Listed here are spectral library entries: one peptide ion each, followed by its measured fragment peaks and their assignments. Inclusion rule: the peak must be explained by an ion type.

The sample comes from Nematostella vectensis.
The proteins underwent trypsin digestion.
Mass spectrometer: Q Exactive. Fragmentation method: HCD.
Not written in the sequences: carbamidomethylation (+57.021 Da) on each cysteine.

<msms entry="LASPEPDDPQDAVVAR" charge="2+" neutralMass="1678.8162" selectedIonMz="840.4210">
<peak_mz>157.10 157.13 175.12 185.09 185.13 199.11 226.12 227.10 246.16 272.16 296.13 314.14 328.11 345.23 498.26 515.33 554.21 591.79 704.84 748.36 855.47 970.50 1182.58 1311.62 1408.68</peak_mz>
<intensity>8 5 10 11 19 23 14 43 11 12 12 24 20 17 9 13 13 70 41 26 79 12 100 5 14</intensity>
<assignment>"int(SP-CO)" "a2" "y1" "int(SP)" "b2" "int(PE-CO)" "int(PQ)" "int(PE)" "y2" "b3" "int(SPE-H2O)" "int(SPE)" "int(PDD)" "y3" "b5" "y5" "int(PEPDD)" "y11++" "y13++" "y14++" "y8" "y9" "y11" "y12" "y13"</assignment>
</msms>
Certainty: 0.99